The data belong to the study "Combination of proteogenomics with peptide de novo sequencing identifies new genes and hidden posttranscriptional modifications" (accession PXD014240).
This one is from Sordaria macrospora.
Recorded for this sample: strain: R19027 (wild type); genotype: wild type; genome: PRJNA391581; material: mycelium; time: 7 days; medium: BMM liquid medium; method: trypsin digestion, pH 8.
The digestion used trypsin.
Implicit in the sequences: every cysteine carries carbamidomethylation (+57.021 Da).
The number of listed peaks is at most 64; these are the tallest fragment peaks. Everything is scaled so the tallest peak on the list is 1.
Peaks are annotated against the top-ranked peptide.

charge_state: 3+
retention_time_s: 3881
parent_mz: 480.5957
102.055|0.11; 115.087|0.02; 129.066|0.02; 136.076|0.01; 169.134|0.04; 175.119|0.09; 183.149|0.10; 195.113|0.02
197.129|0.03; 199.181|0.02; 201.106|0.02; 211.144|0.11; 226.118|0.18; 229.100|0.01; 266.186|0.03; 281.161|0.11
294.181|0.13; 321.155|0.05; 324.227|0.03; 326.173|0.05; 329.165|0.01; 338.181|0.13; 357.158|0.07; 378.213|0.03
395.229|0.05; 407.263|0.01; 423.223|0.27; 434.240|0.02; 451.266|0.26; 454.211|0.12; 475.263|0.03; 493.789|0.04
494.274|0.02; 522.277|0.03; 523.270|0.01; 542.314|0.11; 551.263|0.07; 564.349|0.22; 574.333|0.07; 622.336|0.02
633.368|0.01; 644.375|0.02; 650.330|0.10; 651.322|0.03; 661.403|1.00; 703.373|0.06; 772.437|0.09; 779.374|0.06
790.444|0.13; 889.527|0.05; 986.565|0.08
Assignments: 661.403 y5+, 423.223 PPVE internal, 451.266 y3+, 564.349 y4+, 226.118 b3+, 790.444 y6+, 294.181 PPV internal, 338.181 y2+, 454.211 b5+, 102.055 E immonium, 542.314 y9++, 211.144 PL internal, 650.330 b7+, 183.149 PL-CO internal, 175.119 y1+, 772.437 y6-H2O+, 986.565 y8+, 551.263 b6+, 357.158 b4+, 779.374 b8+, 326.173 PVE internal, 321.155 y2-NH3+, 169.134 PV-CO internal, 493.789 y8++, 324.227 PLI internal, 197.129 PV internal, 522.277 PMPPV internal, 622.336 a7+, 644.375 y5-NH3+, 434.240 y3-NH3+, 129.066 b2+, 195.113 PP internal, 201.106 PM-CO internal, 329.165 a4+, 136.076 Y immonium, 523.270 a6+, 229.100 PM internal
Best hit: AGPMPPVEPLIYR - high, 99%
Modifications: none
Formula: C67H106N16O17S
Monoisotopic mass: 1438.7643 Da
Error: +0.7 ppm
Explained intensity: 88%
Backbone bonds with an ion: 11 of 12
Protein's organism: Sordaria macrospora
Residues whose order the peaks leave open: A1-G2